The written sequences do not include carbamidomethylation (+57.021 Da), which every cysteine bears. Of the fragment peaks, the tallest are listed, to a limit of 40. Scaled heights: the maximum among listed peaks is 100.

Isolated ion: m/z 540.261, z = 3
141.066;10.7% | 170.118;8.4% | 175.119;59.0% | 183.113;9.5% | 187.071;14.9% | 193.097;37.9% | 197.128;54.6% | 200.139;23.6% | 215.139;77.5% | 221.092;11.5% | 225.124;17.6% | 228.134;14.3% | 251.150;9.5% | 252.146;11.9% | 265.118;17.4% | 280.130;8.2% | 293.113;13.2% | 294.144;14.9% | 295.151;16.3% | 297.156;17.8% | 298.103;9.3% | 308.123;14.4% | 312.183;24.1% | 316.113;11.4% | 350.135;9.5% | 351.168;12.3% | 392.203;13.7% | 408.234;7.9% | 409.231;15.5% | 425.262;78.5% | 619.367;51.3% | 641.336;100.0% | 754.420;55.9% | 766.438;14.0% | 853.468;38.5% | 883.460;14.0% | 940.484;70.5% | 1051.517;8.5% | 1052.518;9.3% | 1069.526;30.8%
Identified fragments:
y1: 175.12
y3: 425.26
y5: 641.34
y6: 754.42
y7: 883.46
y8: 940.48
y9: 1069.53
y2-NH3: 295.15
y3-NH3: 408.23
y9-H2O: 1051.52
b2-H2O: 225.12
a2: 215.14
int. EG: 187.07
int. GY-CO: 193.10
int. GY: 221.09
int. LH: 251.15
int. YE-CO: 265.12
int. YE: 293.11
int. EGE-H2O: 298.10
int. SGY: 308.12
int. EGE: 316.11
int. GYE: 350.14
y9-H2O iso1: 1052.52
Peptide: ELSGYEGEITDLHR, probability 99%
Calculated monoisotopic mass: 1617.7635 Da
Share of listed intensity explained: 67%
Cleavages seen: 7 of 13
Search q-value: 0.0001
Measured neutral mass: 1617.761 Da
Order not fixed by the main ion series: E1-Y5, T10-D11, L12-H13

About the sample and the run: The sample was sourced from Madurella mycetomatis. Recorded for this sample: strain: MM55; material: mycelia; treatment: iron limitation; time: 7 days; medium: iron-deplete yeast nitrogen base with glucose and glutamine, pH 6.5; extract: SDS lysate, FASP tryptic digest. Proteolytic enzyme: trypsin. Instrument: Q Exactive, HCD.